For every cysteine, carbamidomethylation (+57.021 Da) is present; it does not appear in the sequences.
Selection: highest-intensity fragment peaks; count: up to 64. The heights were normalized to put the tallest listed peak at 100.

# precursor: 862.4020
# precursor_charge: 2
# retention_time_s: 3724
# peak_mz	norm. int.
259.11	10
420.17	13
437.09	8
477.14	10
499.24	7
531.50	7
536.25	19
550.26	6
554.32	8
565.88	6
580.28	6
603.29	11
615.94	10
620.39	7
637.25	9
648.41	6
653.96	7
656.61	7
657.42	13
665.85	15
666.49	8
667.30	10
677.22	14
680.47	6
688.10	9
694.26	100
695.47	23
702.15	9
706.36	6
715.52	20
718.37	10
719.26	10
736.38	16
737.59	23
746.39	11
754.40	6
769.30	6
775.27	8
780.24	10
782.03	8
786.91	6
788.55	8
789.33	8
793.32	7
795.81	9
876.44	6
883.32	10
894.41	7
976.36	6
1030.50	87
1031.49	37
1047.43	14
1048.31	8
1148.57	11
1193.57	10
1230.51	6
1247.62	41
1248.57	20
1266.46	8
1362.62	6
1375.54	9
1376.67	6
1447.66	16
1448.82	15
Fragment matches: 477.14: y4+, 1030.50: y10+, 1193.57: y11+, 694.26: b6+, 976.36: b9+, 1047.43: b10+, 1148.57: b11+, 1247.62: b12+, 1447.66: b14+, 259.11: y2-H2O+, 1230.51: b12-NH3+, 677.22: b6-NH3+ or y6+, 1031.49: y10+ isotope, 1048.31: b10+ isotope, 1248.57: b12+ isotope, 1448.82: b14+ isotope
Top candidate: NCKGAYPANATVTVEE, near certain, 99%
Modified residues: only the fixed ones
Calculated monoisotopic mass: 1722.7883 Da
Matched intensity: 47%
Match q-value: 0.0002
Organism: Schizosaccharomyces pombe
Neutral mass: 1722.789 Da

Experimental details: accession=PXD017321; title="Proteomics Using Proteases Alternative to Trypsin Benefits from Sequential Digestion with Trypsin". Sample species: Schizosaccharomyces pombe OY26. Experimental condition: strain: oy26; material: whole cell lysate; extract: in-gel digest with GluC. The protease used was Glu-C. Instrument and fragmentation method: LTQ Orbitrap Elite, CID. Expect fragment mass errors of up to 0.5 m/z.